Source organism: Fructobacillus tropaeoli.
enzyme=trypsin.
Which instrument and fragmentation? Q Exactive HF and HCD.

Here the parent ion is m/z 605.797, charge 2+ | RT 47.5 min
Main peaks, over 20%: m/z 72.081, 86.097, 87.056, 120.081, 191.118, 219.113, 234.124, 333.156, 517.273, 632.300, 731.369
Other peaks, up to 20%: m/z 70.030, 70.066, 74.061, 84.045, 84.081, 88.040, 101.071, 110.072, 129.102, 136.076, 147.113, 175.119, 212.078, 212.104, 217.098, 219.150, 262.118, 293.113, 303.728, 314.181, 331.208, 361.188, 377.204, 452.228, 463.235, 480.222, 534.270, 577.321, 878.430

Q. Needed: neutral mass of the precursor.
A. The calculation (m/z − 1.00728) × 2 returns 1209.579 Da.

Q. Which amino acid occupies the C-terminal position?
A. R, arginine.

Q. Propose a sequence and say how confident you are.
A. AFNFVDGEGVR
Confidence: 99%
Also possible: none

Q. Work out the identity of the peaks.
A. 120.081 [immonium F], 191.118 [a2], 87.056 [immonium N], 632.300 [y6], 219.113 [b2], 517.273 [y5], 234.124 [internal-FN-CO], 333.156 [b3], 731.369 [y7], 72.081 [immonium V], 262.118 [internal-FN], 175.119 [y1], 331.208 [y3], 88.040 [immonium D], 84.045 [immonium E-H2O], 480.222 [b4], 452.228 [a4], 361.188 [internal-NFV], 878.430 [y8], 314.181 [y3-NH3]

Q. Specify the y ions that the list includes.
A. y1, y3, y5, y6, y7 and y8.

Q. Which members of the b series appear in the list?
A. b2, b3 and b4.